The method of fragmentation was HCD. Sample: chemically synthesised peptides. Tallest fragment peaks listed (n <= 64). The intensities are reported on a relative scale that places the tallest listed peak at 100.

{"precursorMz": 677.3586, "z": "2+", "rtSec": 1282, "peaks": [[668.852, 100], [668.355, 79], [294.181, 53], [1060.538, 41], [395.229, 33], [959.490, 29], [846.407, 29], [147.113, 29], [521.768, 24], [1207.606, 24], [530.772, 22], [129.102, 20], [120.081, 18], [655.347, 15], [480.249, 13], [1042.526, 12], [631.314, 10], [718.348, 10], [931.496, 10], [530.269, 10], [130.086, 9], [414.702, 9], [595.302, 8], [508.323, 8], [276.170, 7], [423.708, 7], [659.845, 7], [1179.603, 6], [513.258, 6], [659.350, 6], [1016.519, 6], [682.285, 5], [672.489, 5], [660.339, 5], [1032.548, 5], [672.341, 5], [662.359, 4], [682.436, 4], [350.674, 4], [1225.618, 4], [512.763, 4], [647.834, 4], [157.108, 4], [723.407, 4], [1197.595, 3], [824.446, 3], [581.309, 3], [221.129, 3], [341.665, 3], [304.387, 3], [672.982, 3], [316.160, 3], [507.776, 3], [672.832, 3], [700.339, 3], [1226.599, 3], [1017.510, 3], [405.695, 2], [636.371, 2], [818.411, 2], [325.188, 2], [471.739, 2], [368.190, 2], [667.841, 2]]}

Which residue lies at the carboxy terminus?
Lysine (K).

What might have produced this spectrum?
1. RSSAQTSQLTFK [99%]

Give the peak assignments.
120.081 → imm(F)
129.102 → y1-H2O
130.086 → y1-NH3
147.113 → y1
276.170 → y2-H2O
294.181 → y2
316.160 → b6²⁺
350.674 → b7-H2O²⁺
395.229 → y3
414.702 → b8-H2O²⁺
423.708 → b8²⁺
471.739 → b9-NH3²⁺
480.249 → b9²⁺
521.768 → b10-H2O²⁺
530.269 → b5
530.772 → b10²⁺
595.302 → b11-H2O²⁺
631.314 → b6
636.371 → y5
668.355 → prec-H2O²⁺
668.852 → prec-NH3²⁺
700.339 → b7-H2O
718.348 → b7
723.407 → y6
818.411 → a8
824.446 → y7
846.407 → b8
931.496 → a9
959.490 → b9
1032.548 → a10
1042.526 → b10-H2O
1060.538 → b10
1179.603 → y11-H2O
1207.606 → b11

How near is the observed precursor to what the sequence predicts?
By calculation the m/z is 677.3597, which means an error of -1.6 ppm.

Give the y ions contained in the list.
y1, y2, y3, y5, y6 and y7.